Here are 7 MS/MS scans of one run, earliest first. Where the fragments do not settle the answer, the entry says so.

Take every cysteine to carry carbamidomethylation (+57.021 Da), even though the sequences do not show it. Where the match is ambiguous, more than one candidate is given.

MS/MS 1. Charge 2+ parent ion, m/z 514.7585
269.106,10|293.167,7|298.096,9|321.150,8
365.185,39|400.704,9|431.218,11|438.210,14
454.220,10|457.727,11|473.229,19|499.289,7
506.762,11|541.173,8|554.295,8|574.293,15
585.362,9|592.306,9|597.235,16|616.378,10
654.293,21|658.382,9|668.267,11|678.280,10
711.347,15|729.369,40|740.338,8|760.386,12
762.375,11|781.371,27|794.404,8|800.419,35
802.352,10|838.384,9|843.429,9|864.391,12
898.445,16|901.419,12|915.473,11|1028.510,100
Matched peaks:
592.306 y5
729.369 y6
365.185 y6^2
800.419 y7
400.704 y7^2
597.235 b5
668.267 b6
781.371 b7
574.293 y5-H2O
711.347 y6-H2O
864.391 b8-H2O
1028.510 p
Candidate sequences:
#1 DLAHCALTK (0.85)
Monoisotopic mass: 1027.5121 Da; Mass error: -9.3 ppm; Precursor neutral mass: 1027.502 Da

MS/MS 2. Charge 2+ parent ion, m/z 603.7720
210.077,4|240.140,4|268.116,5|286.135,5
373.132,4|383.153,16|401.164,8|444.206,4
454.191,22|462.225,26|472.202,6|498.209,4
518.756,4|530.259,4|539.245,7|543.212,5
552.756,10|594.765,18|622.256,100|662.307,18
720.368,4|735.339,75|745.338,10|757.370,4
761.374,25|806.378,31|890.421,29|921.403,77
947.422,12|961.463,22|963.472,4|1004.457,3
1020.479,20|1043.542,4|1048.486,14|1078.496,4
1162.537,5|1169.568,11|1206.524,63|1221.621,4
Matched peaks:
462.225 y4
622.256 y5
735.339 y6
806.378 y7
921.403 y8
1020.479 y9
539.245 y10^2
286.135 b3
401.164 b4
472.202 b5
383.153 b4-H2O
454.191 b5-H2O
444.206 a5
594.765 p-H2O^2
Candidate sequences:
#1 EGVDALCSEAR (0.99)
Monoisotopic mass: 1205.5347 Da; Mass error: -4.3 ppm; Precursor neutral mass: 1205.529 Da

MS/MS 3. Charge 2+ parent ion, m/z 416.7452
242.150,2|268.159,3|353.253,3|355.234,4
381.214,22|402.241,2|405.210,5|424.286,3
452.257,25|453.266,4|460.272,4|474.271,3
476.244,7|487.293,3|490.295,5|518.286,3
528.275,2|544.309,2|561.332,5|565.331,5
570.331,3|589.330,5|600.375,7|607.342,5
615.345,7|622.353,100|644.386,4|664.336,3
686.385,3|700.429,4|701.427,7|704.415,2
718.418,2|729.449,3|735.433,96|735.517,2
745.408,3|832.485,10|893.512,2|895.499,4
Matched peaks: none made
Candidate sequences: unassigned
Precursor neutral mass: 831.476 Da

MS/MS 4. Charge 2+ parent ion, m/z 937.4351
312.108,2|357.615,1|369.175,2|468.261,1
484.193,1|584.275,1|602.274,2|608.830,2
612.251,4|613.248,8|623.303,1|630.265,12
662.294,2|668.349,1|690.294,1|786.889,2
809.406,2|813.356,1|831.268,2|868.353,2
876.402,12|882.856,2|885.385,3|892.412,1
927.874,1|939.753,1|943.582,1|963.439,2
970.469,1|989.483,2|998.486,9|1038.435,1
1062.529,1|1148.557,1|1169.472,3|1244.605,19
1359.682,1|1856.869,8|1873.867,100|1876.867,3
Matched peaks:
876.402 y8
989.483 y9
1244.605 y12
786.889 y15^2
630.265 b6
885.385 b9
998.486 b10
612.251 b6-H2O
613.248 b6-NH3
868.353 b9-NH3
602.274 a6
1873.867 p
Candidate sequences:
#1 GEDNTLPSALPESSNSQK (0.60)
Precursor neutral mass: 1872.856 Da

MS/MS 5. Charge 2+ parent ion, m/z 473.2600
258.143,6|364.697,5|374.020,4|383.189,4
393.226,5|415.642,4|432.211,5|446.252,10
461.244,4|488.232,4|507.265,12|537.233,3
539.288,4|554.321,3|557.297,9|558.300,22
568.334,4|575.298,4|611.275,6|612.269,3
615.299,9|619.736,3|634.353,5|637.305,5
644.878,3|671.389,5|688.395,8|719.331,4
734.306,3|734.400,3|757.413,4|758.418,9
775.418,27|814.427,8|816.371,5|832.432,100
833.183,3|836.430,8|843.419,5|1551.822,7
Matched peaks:
446.252 y4
575.298 y5
688.395 y6
775.418 y7
832.432 y8
258.143 b3
615.299 b6
557.297 y5-H2O
757.413 y7-H2O
814.427 y8-H2O
Candidate sequences:
#1 IGSLEDALK (0.98)
Monoisotopic mass: 944.5179 Da; Mass error: -13.1 ppm; Precursor neutral mass: 944.505 Da

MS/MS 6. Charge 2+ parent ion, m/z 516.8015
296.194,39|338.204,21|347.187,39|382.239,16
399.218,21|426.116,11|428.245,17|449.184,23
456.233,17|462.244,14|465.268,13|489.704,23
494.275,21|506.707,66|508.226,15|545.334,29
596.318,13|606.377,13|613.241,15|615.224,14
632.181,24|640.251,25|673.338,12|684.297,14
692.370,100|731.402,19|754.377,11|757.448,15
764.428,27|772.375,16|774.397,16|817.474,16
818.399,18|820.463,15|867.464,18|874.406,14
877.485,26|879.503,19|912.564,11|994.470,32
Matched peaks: none made
Candidate sequences: unassigned
Precursor neutral mass: 1031.588 Da

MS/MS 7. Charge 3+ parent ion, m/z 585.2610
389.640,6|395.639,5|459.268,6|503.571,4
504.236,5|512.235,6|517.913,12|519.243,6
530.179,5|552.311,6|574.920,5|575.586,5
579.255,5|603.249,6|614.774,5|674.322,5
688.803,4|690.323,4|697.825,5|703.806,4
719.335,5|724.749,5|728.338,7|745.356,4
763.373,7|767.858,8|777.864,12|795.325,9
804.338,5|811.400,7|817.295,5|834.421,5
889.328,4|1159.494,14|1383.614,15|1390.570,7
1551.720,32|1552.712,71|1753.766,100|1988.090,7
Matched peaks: none made
Candidate sequences: no confident match
Precursor neutral mass: 1752.761 Da

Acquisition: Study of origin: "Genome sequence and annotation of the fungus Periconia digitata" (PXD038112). organism=Periconia digitata. Sample details: strain: Y3 (CNCM I-4278); material: mycelium. Protease: trypsin. Run on timsTOF Pro.